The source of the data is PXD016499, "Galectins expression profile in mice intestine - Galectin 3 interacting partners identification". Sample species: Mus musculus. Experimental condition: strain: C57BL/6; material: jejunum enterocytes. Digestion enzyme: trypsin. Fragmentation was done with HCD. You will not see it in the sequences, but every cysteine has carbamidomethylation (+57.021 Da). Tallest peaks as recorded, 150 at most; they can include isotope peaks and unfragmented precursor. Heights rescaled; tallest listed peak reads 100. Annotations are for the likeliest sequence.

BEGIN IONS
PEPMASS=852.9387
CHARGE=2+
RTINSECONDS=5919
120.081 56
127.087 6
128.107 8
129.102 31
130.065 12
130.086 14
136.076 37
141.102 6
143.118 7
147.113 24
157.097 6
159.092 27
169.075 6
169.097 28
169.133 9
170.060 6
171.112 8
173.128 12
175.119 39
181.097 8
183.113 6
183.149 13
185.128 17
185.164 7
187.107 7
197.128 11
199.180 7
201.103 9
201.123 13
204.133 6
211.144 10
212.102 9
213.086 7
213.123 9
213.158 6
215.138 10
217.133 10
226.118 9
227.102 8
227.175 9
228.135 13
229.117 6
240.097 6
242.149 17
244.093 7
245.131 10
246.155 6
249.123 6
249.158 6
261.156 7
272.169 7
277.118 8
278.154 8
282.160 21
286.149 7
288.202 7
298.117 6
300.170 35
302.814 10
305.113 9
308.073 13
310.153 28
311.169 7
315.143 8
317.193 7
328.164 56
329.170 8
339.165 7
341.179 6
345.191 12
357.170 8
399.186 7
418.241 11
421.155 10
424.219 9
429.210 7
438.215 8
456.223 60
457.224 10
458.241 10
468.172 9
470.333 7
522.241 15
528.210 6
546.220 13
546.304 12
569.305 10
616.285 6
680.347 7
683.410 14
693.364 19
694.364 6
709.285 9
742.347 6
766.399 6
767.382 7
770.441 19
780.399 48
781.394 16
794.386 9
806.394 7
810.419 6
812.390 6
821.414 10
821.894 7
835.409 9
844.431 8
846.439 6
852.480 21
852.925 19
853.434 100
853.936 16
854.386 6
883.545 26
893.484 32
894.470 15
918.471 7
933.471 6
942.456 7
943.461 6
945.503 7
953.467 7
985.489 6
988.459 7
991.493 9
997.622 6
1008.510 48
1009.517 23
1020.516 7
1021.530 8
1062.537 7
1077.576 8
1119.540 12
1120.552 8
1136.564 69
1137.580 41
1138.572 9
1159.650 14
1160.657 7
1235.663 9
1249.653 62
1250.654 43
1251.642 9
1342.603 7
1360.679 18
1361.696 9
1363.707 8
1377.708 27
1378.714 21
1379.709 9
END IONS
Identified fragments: y1 175.119, y2 246.155, y3 317.193, y4 418.241, y5 546.304, y6 693.364, y7 780.399, y8 893.484, y9 1008.510, y10 1136.564, y11 1249.653, y12 1377.708, b2 328.164, b3 456.223, b4 569.305, b6 812.390, y9-NH3 991.493, y10-NH3 1119.540, y12-NH3 1360.679, b2-H2O 310.153, b3-H2O 438.215, b5-NH3 680.347, b6-H2O 794.386, a2 300.170, prec-NH3^2 844.431, internal LS-CO 173.128, internal LS-H2O 183.113, internal LS 201.123, internal DL 229.117, internal QL 242.149, internal QD 244.093, internal WQ 315.143, imm F 120.081, imm W 159.092, b2 M+1 329.170, b3 M+1 457.224, y6 M+1 694.364, y9 M+1 1009.517, y10-NH3 M+1 1120.552, y11 M+1 1250.654, y12 M+1 1378.714, y12 M+2 1379.709
Possible sequences:
1. (ac)-VWQLQDLSFQTAAR (65%)
Precursor neutral mass: 1703.863 Da